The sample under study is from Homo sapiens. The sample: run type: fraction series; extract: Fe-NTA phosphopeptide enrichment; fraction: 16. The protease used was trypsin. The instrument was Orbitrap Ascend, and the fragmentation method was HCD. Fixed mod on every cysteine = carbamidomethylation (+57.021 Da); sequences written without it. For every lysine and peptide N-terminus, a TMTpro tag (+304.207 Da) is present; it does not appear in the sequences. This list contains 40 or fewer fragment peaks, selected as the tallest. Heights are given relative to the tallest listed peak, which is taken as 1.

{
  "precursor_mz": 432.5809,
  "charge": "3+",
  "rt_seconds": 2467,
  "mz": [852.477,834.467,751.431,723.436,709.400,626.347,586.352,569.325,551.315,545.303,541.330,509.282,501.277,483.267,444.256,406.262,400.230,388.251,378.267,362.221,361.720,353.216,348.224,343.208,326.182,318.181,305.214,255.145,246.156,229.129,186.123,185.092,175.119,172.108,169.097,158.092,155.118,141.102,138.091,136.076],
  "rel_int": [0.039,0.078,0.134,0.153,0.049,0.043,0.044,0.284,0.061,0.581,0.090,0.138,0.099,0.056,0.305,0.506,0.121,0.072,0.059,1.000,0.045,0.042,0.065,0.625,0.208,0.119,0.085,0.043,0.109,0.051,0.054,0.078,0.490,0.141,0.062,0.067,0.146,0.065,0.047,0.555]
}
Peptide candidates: {"TYS(-h2o)LTTPAR": 0.85, "something unlisted": 0.15}
Modifications: dehydration on S3 | Formula: C52[13C]7H95N13[15N]2O17 | Mass error: +0.2 ppm | Matched intensity: 68% | Cleavages seen: 7 of 8 | Taxon: Homo sapiens
Matched peaks: 175.12 y1 | 246.16 y2 | 343.21 y3 | 172.11 y3^2+ | 444.26 y4 | 545.30 y5 | 406.26 b1 | 569.33 b2 | 751.43 b4 | 852.48 b5 | 158.09 y1-17 | 229.13 y2-17 | 326.18 y3-17 | 709.40 y7-18 | 551.32 b2-18 | 834.47 b5-18 | 378.27 a1 | 541.33 a2 | 723.44 a4 | 141.10 int. PA-28 | 169.10 int. PA | 136.08 imm Y | 305.21 cleaved tag